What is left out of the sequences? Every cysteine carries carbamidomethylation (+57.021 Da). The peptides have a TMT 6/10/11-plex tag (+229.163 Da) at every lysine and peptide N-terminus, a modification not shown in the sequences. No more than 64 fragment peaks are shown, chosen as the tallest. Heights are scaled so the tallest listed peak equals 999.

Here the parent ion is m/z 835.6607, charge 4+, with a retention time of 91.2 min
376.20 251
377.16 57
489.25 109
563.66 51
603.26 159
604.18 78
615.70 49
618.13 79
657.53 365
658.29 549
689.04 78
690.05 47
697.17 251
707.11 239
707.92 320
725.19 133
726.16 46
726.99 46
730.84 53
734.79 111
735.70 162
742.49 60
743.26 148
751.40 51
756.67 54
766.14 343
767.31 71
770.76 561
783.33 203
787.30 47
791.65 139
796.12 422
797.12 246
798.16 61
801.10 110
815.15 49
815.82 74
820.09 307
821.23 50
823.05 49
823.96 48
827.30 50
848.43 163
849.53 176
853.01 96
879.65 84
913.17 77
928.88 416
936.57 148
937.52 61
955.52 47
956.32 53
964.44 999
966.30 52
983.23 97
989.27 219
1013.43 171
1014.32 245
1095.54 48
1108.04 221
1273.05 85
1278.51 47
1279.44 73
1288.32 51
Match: TCAYAPSGNYVACGGLDNICSIYNLK - confident, 99%
PTMs: only the fixed ones | Share of listed intensity explained: 50% | Precursor neutral mass: 3338.614 Da | Termini: one end was not made by the enzyme | Residues whose order the peaks leave open: T1-Y4, P6-Y10, G15-L16, D17-I19, S21-I22
Peaks accounted for: y15²⁺ = 964.44 | b5 = 796.12 | y14²⁺ = 928.88 | y4 = 766.14 | y12²⁺ = 820.09 | y1 = 376.20 | a4 = 697.17 | b5+i = 797.12 | b4-H2O or b11²⁺ = 707.11 | y16²⁺ = 1013.43 | y13²⁺ = 848.43 | y3 = 603.26 | b16²⁺ = 936.57 | b4 = 725.19 | y10²⁺ = 734.79 | y2 = 489.25 | y21²⁺ = 1273.05 | b15²⁺ or y5 = 879.65 | y3+i = 604.18 | y4+i = 767.31 | y1+i = 377.16 | y6 = 966.30 | y7²⁺ = 563.66 | b22-H2O²⁺ = 1278.51 | b4+i = 726.16

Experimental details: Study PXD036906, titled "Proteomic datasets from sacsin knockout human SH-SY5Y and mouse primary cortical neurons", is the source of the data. The sample was sourced from Mus musculus. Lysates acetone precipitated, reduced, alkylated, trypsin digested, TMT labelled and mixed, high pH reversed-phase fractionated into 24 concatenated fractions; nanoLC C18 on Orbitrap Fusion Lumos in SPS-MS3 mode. Enzyme used for proteolysis: trypsin. MS2 fragmentation method: CID. Fragment m/z values are accurate only to about 0.5.